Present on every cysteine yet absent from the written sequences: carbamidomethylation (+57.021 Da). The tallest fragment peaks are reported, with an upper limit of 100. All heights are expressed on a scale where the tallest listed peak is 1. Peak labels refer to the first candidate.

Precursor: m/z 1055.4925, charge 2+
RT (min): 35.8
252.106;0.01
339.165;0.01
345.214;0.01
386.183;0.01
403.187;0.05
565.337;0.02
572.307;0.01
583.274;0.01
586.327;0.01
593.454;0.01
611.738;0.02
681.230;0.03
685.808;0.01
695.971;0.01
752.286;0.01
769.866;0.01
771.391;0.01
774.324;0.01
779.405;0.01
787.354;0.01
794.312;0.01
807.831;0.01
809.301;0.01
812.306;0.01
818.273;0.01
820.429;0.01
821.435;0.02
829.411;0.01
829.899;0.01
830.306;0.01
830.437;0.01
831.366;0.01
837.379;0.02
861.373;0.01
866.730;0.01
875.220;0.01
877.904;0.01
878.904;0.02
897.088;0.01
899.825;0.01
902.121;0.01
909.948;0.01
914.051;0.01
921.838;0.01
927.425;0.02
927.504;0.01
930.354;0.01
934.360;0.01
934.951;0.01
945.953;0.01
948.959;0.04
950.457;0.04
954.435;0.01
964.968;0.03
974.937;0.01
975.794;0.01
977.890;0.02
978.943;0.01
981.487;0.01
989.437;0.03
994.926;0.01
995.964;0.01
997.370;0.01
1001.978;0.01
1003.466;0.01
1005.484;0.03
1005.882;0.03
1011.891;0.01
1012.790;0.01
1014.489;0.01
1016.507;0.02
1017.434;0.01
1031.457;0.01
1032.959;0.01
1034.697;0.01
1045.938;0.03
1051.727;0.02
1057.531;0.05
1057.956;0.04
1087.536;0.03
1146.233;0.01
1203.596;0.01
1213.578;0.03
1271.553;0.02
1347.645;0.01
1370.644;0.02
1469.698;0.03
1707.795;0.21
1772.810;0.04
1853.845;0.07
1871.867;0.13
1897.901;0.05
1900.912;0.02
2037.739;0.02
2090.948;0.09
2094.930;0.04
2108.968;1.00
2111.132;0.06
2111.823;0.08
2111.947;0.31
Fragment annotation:
565.337  y5
1213.578  y10
1707.795  y14
403.187  b4
837.379  b14++
1772.810  b15 +V
1871.867  b16 +V
964.968  b17++ +G
877.904  b15-H2O++
1853.845  b16-H2O
927.425  b16-H2O++
Best match: ESSVPFSYYDNQQKVVGY, 0.30; or none of these, 0.70
Neutral mass: 2108.970 Da

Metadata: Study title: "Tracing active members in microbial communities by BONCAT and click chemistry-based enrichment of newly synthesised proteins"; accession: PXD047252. Species listed for the study: Saccharomyces cerevisiae and Escherichia coli str. K-12 substr. W3110. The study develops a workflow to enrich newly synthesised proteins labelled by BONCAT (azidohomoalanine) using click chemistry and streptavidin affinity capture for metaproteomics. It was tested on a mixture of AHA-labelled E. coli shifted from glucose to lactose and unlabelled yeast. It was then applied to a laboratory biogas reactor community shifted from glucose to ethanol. The sample: extract: newly synthesised protein eluate (amino acid-blocked streptavidin beads). Proteins were cut into peptides with trypsin. The data come from Bruker Daltonics timsTOF series.